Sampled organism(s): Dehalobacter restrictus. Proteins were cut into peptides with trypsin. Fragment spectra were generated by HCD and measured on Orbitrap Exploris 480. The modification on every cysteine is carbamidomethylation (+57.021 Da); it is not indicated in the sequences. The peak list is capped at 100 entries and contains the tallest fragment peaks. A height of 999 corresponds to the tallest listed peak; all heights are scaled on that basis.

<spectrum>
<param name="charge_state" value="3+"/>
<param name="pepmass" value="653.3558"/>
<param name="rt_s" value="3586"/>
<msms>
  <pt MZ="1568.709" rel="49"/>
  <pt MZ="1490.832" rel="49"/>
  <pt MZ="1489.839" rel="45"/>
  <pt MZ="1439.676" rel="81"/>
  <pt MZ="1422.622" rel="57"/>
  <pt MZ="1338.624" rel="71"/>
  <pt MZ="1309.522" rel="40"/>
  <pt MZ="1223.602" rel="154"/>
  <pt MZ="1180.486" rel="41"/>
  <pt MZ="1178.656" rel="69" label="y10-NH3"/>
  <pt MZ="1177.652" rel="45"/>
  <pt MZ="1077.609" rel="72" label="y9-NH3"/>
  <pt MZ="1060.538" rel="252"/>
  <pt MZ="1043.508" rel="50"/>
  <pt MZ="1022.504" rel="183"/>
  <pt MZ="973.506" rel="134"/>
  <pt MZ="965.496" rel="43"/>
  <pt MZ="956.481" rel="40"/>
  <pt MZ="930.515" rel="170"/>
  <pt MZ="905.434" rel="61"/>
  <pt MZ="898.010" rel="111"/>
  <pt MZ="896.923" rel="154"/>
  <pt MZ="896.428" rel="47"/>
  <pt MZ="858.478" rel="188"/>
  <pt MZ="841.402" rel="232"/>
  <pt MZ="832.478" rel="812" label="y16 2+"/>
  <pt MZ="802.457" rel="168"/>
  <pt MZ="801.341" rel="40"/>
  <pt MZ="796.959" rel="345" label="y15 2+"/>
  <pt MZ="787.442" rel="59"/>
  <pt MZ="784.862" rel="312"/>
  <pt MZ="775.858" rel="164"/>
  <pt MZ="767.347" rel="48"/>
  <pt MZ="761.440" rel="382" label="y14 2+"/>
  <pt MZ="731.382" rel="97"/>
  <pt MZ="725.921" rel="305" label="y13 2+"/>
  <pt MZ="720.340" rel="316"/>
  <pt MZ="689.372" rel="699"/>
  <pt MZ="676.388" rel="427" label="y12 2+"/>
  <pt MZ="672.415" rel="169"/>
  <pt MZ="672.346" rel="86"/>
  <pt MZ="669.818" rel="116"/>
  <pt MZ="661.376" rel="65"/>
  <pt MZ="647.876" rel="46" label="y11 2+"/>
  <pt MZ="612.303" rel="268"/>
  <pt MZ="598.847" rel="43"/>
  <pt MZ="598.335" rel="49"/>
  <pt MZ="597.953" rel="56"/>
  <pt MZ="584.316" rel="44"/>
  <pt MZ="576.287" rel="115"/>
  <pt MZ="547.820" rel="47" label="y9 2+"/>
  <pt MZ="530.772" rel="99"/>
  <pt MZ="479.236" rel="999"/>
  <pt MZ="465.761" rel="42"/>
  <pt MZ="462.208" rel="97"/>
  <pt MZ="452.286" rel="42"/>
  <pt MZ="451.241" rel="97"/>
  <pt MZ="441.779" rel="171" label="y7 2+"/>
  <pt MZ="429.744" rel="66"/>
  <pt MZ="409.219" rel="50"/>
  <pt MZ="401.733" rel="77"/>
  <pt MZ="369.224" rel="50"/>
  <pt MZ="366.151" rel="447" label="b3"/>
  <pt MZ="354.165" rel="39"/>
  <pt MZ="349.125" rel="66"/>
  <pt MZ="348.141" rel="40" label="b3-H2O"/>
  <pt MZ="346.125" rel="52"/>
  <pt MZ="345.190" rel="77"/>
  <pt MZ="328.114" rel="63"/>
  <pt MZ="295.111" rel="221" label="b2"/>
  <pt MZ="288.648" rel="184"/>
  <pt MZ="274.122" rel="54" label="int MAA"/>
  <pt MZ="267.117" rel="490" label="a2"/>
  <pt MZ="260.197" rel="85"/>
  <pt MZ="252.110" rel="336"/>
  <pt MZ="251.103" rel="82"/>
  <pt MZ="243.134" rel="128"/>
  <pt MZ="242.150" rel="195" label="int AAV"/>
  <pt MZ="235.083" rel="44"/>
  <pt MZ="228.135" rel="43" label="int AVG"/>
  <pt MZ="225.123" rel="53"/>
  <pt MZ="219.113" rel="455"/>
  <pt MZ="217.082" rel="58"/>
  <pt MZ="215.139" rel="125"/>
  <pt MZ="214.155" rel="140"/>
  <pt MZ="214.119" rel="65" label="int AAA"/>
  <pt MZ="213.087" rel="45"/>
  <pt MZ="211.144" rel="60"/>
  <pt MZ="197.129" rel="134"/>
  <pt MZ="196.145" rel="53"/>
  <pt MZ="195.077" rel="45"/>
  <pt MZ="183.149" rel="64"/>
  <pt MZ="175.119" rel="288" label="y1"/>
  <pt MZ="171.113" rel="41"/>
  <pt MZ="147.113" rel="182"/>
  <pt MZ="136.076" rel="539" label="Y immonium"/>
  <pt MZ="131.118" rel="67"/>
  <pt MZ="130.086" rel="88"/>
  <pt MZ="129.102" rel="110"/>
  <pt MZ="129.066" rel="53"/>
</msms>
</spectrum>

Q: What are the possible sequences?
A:
#1 YMAAAVGVTPDRPILIDR [firm, 99%]
Probably co-isolated: NHNIPLLQIETDYSDADRQQIK, 4+, precursor 653.58. Ions: y1 147.11, b2 252.11, y2 260.20, b4 479.24, b5 576.29, y5 672.42, b6 689.37, y6 787.44, b7 802.46, y7 858.48, b8 930.52, y8 973.51, y9 1060.54, y10 1223.60, y11 1338.62, y12 1439.68, y13 1568.71